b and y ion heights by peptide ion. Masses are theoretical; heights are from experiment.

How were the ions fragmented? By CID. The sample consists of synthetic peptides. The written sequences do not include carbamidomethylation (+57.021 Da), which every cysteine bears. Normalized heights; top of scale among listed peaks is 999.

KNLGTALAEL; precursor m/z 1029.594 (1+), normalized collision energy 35
m/z = 356.229, y = 20, ann = b3
m/z = 413.251, y = 20, ann = b4
m/z = 514.298, y = 80, ann = b5
m/z = 516.303, y = 20, ann = y5
m/z = 585.336, y = 130, ann = b6
m/z = 674.372, y = 30, ann = y7
m/z = 698.420, y = 370, ann = b7
m/z = 769.457, y = 579, ann = b8
m/z = 787.456, y = 90, ann = y8
m/z = 898.499, y = 999, ann = b9
m/z = 901.499, y = 100, ann = y9

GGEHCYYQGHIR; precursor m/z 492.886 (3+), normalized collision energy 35
m/z = 175.119, y = 82, ann = y1
m/z = 213.135, y = 68, ann = y3²⁺
m/z = 241.645, y = 68, ann = y4²⁺
m/z = 244.093, y = 14, ann = b3
m/z = 288.203, y = 150, ann = y2
m/z = 305.675, y = 82, ann = y5²⁺
m/z = 352.626, y = 27, ann = b6²⁺
m/z = 381.152, y = 82, ann = b4
m/z = 387.206, y = 82, ann = y6²⁺
m/z = 425.262, y = 246, ann = y3
m/z = 434.158, y = 137, ann = b7²⁺
m/z = 468.738, y = 110, ann = y7²⁺
m/z = 482.283, y = 999, ann = y4
m/z = 526.698, y = 41, ann = b9²⁺
m/z = 541.182, y = 55, ann = b5
m/z = 548.753, y = 233, ann = y8²⁺
m/z = 595.228, y = 178, ann = b10²⁺
m/z = 610.342, y = 465, ann = y5
m/z = 617.283, y = 356, ann = y9²⁺
m/z = 651.770, y = 68, ann = b11²⁺
m/z = 681.804, y = 41, ann = y10²⁺
m/z = 704.246, y = 233, ann = b6
m/z = 710.315, y = 27, ann = y11²⁺
m/z = 773.405, y = 82, ann = y6
m/z = 867.309, y = 164, ann = b7
m/z = 936.469, y = 14, ann = y7
m/z = 995.368, y = 27, ann = b8
m/z = 1052.389, y = 27, ann = b9

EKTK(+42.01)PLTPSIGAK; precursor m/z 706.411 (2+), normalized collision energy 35
m/z = 258.145, y = 20, ann = b2
m/z = 275.171, y = 20, ann = y3
m/z = 359.193, y = 20, ann = b3
m/z = 388.255, y = 20, ann = y4
m/z = 442.266, y = 20, ann = y9²⁺
m/z = 475.287, y = 10, ann = y5
m/z = 527.319, y = 80, ann = y10²⁺
m/z = 529.298, y = 140, ann = b4
m/z = 569.329, y = 30, ann = b10²⁺
m/z = 572.340, y = 200, ann = y6
m/z = 577.843, y = 30, ann = y11²⁺
m/z = 641.890, y = 120, ann = y12²⁺
m/z = 673.388, y = 110, ann = y7
m/z = 739.435, y = 20, ann = b6
m/z = 786.472, y = 30, ann = y8
m/z = 840.483, y = 40, ann = b7
m/z = 883.525, y = 999, ann = y9
m/z = 1053.630, y = 100, ann = y10
m/z = 1137.651, y = 40, ann = b10
m/z = 1154.678, y = 150, ann = y11
m/z = 1265.710, y = 30, ann = b12